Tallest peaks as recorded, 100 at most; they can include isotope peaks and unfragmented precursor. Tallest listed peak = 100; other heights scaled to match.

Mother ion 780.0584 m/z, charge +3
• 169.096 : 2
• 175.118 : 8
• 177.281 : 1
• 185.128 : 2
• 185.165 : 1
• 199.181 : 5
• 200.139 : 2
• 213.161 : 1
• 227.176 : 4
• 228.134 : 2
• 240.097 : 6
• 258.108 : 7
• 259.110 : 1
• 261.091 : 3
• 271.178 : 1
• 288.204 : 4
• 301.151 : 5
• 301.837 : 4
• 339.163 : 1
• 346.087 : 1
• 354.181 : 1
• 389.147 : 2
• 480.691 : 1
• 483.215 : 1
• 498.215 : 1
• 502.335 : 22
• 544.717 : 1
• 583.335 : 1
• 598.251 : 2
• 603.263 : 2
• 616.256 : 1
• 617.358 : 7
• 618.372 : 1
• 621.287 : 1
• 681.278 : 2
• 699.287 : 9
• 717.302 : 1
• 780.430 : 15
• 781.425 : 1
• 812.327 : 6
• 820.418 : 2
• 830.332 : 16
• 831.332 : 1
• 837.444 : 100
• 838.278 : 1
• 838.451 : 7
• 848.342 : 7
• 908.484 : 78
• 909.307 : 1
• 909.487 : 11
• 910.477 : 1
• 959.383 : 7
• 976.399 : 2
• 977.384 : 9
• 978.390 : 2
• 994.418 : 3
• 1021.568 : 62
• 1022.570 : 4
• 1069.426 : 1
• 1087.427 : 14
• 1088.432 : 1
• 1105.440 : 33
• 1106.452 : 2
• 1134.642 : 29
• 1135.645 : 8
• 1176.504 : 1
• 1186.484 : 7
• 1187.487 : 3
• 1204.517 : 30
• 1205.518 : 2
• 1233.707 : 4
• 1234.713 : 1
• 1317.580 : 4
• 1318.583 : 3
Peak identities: [(175.118, "y1 +R"), (288.204, "y2 +I"), (502.335, "y4 +TL"), (617.358, "y5 +D"), (837.444, "y7 +GY"), (908.484, "y8 +A"), (1021.568, "y9 +L"), (1134.642, "y10 +I"), (1233.707, "y11 +V"), (616.256, "b6"), (717.302, "b7 +T"), (848.342, "b8 +M"), (977.384, "b9 +E"), (1105.440, "b10 +Q"), (1204.517, "b11 +V"), (1317.580, "b12 +I"), (271.178, "y2-NH3"), (820.418, "y7-NH3"), (910.477, "y16-H2O++"), (354.181, "b4-H2O"), (483.215, "b5-H2O"), (598.251, "b6-H2O"), (699.287, "b7-H2O"), (830.332, "b8-H2O"), (959.383, "b9-H2O"), (480.691, "b9-NH3++"), (1087.427, "b10-H2O"), (544.717, "b10-NH3++"), (1186.484, "b11-H2O"), (185.128, "LA internal"), (185.165, "VI-CO internal"), (199.181, "IL-CO internal"), (200.139, "QV-CO internal"), (213.161, "VI internal"), (227.176, "IL internal"), (228.134, "QV internal"), (240.097, "EQ-H2O internal"), (258.108, "EQ internal"), (261.091, "ME internal"), (389.147, "MEQ internal"), (259.110, "EQ internal 13C"), (831.332, "b8-H2O 13C"), (838.451, "y7 13C"), (909.487, "y8 13C"), (978.390, "b9 13C"), (1022.570, "y9 13C"), (1088.432, "b10-H2O 13C"), (1106.452, "b10 13C"), (1135.645, "y10 13C"), (1187.487, "b11-H2O 13C"), (1205.518, "b11 13C"), (1234.713, "y11 13C"), (1318.583, "b12 13C")]
Proposed sequence: EGGKEDTMEQVILAGYDTLIR (99%)
Molecular formula: C100H164N26O36S; Precursor error: +0.5 ppm; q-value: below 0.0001; Protein's organism: Sordaria macrospora; Precursor neutral mass: 2337.153 Da; Residues the ladder does not order: E1-D6, G15-Y16, T18-L19

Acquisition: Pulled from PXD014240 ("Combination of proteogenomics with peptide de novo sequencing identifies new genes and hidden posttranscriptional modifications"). In terms of species, the sample is from Sordaria macrospora. The protein sample was treated with trypsin for digestion.